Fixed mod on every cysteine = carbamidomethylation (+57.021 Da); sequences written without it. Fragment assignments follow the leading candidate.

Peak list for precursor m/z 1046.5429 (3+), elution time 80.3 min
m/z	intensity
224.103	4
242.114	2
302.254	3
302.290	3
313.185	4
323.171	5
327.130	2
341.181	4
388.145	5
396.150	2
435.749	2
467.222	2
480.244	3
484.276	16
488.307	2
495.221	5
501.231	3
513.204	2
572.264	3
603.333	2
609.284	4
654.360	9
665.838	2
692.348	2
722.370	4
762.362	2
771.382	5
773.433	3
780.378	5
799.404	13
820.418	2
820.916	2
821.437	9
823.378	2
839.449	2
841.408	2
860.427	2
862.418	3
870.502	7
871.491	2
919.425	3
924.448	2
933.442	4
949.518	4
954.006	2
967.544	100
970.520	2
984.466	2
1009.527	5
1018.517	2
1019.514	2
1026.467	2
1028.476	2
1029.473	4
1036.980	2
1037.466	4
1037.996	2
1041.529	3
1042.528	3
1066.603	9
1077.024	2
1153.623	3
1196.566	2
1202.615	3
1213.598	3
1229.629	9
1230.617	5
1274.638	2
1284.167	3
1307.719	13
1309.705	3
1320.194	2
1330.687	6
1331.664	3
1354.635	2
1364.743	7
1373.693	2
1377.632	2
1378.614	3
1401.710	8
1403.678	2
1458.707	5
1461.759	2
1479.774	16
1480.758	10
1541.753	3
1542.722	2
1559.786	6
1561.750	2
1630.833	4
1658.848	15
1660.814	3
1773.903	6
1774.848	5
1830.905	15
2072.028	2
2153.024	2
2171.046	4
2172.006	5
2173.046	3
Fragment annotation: 488.31 y4 | 603.33 y5 +D | 773.43 y7 +GL | 870.50 y8 +P | 435.75 y8^2 | 967.54 y9 +P | 484.28 y9^2 | 1066.60 y10 +V | 1307.72 y13 +PGS | 654.36 y13^2 | 1364.74 y14 +G | 1479.77 y15 +N[+0.9840] | 388.15 b4 | 501.23 b5 +L | 572.26 b6 +A | 799.40 b8 +AR | 1009.53 b10 +PL | 1229.63 b12 +GY | 1330.69 b13 +T | 665.84 b13^2 | 1401.71 b14 +A | 1458.71 b15 +G | 1559.79 b16 +T | 1658.85 b17 +V | 1773.90 b18 +N[+0.9840] | 1830.91 b19 +G | 2072.03 b22 +PGS | 2171.05 b23 +V | 949.52 y9-H2O | 1461.76 y15-H2O | 860.43 y18-NH3^2 | 692.35 b14-H2O^2 | 1541.75 b16-H2O | 771.38 b16-H2O^2 | 820.92 b17-H2O^2 | 984.47 b21-NH3^2 | 2153.02 b23-H2O | 1077.02 b23-H2O^2 | 1202.62 b26-H2O^2 | 224.10 int. PGS-H2O | 242.11 int. PGS | 313.19 int. GLAA | 327.13 int. N[+0.9840]GPG | 341.18 int. PGSV | 480.24 int. PPGLD | 609.28 int. PPGLDE
Shortlist:
1) DSQGLAARPLGYTAGTVN[+0.9840]GPGSVPPGLDEIVK: secure, 99%
Modified residues: deamidation on N18; Calculated monoisotopic mass: 3136.6041 Da; Matched intensity: 68%; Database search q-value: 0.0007; Protein: peptidylprolyl isomerase (FKB9, D8LJL8); Precursor neutral mass: 3136.607 Da

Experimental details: Species of origin: Ectocarpus siliculosus. Sample conditions: strain: Ec32; material: histones from isolated nuclei; extract: acid-extracted histones, SDS-PAGE gel band, protease digest. Proteins were digested with trypsin. Spectra were recorded on Q Exactive HF-X using HCD fragmentation.